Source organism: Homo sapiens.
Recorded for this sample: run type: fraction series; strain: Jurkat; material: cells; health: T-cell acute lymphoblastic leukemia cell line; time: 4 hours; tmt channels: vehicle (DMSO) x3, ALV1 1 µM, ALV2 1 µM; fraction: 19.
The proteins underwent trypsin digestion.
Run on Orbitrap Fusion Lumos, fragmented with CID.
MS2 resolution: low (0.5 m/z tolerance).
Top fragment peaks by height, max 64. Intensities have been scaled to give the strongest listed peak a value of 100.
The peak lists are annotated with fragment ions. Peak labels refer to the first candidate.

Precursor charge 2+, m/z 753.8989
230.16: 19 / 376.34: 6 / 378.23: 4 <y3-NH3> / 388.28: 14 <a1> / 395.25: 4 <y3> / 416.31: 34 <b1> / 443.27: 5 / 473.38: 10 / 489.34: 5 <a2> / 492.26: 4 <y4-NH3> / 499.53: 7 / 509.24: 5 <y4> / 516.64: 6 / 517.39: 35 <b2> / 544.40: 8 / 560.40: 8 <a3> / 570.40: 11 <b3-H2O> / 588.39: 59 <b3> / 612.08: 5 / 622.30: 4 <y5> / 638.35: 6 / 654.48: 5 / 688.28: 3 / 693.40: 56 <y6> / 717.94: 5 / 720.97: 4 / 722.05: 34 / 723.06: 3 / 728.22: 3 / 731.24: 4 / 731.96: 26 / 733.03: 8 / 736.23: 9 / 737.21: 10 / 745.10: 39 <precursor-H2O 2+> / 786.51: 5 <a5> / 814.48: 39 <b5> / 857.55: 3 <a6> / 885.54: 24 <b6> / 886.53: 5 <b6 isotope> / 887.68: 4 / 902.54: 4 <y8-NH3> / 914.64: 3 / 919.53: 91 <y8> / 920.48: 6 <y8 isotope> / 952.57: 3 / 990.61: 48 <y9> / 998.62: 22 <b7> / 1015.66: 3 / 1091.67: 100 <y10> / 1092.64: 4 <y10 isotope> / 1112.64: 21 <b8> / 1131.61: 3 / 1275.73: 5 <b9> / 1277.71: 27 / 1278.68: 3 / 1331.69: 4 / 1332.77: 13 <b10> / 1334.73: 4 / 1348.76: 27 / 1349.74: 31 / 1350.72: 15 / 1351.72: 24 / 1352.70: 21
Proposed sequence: [TMT6plex]-WTAPEALNYGR
Chance of being right: 99%
Theoretical neutral mass: 1505.7830 Da | Precursor mass error: +0.2 ppm | Matched intensity: 65% | Bond coverage: 9 of 10 | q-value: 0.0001